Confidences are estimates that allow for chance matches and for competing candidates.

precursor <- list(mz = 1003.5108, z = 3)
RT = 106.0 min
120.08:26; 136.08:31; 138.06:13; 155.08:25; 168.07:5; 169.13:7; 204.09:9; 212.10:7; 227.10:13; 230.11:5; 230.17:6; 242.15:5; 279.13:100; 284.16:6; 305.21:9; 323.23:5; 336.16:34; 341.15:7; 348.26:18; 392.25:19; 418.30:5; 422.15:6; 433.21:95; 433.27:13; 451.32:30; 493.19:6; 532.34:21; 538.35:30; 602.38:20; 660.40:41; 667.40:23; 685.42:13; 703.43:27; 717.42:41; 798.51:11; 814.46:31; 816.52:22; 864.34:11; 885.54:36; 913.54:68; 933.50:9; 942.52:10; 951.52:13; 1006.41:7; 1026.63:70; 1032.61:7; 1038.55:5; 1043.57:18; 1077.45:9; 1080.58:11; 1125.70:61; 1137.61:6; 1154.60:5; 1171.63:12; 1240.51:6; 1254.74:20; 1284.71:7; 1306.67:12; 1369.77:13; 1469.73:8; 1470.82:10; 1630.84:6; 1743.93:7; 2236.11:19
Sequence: [+304.2071]-QVQGPVLVEDTC[+57.0215]LC[+57.0215]FNALGGLPGPY
How sure: 99%
Not ruled out: n/a
Mods: a TMTpro tag on the N-terminus, carbamidomethylation on C12 and carbamidomethylation on C14
Elemental formula: C128[13C]7H211N31[15N]2O40S2
Bond coverage: 16 of 24
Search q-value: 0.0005
From protein: Inosine triphosphate pyrophosphatase (Itpa, D3ZW55)
Residues: 63-87
Precursor neutral mass: 3007.511 Da
Peptide ends: one end was not made by the enzyme
Order not shown by the fragments: P5-V6, C14-A17, L18-L21, P24-Y25
Marked peaks:
279.13 y(2)
433.21 y(4)
1026.63 b(7)
913.54 b(6)
1125.70 b(8)
660.40 b(3)
717.42 b(4)
885.54 a(6)
336.16 y(3)
136.08 Y immonium
120.08 F immonium
155.08 int(GP)
532.34 b(2)
1254.74 b(9)
2236.11 b(17)
433.27 b(1)
1369.77 b(10)
1470.82 b(11)
305.21 cleaved tag
1743.93 b(13)
493.19 int(C[+57.0215]FNA)
1630.84 b(12)
422.15 int(C[+57.0215]FN)
242.15 int(ALG)

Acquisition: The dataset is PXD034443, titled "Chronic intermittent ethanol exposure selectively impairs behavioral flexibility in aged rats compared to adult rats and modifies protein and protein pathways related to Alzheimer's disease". This sample is of Rattus norvegicus origin. Recorded for this sample: material: hippocampus; time: aged (70 weeks old at start); tmt mix: ethanol gavage and water gavage rats; fraction: 3. The digest was prepared with trypsin. Acquisition instrument: Q Exactive HF.